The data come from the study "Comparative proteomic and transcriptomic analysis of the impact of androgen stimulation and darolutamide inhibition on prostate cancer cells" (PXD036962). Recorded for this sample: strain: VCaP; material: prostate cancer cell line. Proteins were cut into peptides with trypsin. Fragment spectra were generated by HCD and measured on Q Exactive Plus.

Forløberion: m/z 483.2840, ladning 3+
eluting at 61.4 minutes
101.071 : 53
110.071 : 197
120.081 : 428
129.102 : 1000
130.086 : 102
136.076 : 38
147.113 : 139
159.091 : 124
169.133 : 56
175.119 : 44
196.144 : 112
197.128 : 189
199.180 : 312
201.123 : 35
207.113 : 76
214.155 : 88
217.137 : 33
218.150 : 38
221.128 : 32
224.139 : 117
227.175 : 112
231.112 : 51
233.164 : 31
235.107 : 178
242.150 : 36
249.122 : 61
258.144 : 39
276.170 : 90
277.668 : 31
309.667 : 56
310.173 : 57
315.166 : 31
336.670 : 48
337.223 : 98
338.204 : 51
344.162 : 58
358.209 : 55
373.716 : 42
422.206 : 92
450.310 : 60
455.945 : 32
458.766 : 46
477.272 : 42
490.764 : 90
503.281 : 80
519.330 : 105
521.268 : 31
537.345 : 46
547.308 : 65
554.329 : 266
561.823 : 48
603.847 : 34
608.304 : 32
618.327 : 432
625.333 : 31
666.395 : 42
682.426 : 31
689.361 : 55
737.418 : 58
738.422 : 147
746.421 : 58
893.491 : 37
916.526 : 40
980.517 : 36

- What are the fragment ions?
  147.113	y(1) +K
422.206	y(3) +M(+15.99)Q
618.327	y(5) +PV
309.667	y(5)^2
746.421	y(6) +K
373.716	y(6)^2
893.491	y(7) +F
980.517	y(8) +S
490.764	y(8)^2
547.308	y(9)^2 +L
603.847	y(10)^2 +L
242.150	b(2) +QL
129.102	y(1)-H2O
130.086	y(1)-NH3
258.144	y(2)-NH3
358.209	y(3)-CH4SO
554.329	y(5)-CH4SO
277.668	y(5)-CH4SO^2
682.426	y(6)-CH4SO
916.526	y(8)-CH4SO
458.766	y(8)-CH4SO^2
224.139	b(2)-H2O
337.223	b(3)-H2O
338.204	b(3)-NH3
450.310	b(4)-H2O
101.071	a(1)
214.155	a(2)
344.162	int(PVM(+15.99))
120.081	F immonium

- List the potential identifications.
  - QLLLSFKPVM(+15.99)QK 99%

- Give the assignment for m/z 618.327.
  The signal at m/z 618.327 is annotated y(5): the last 5 residues (PVMQK), charge 1+.

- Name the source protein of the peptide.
  Eukaryotic translation initiation factor 4 gamma 2 (EIF4G2, P78344), residues 807 to 818.

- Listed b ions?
  b2.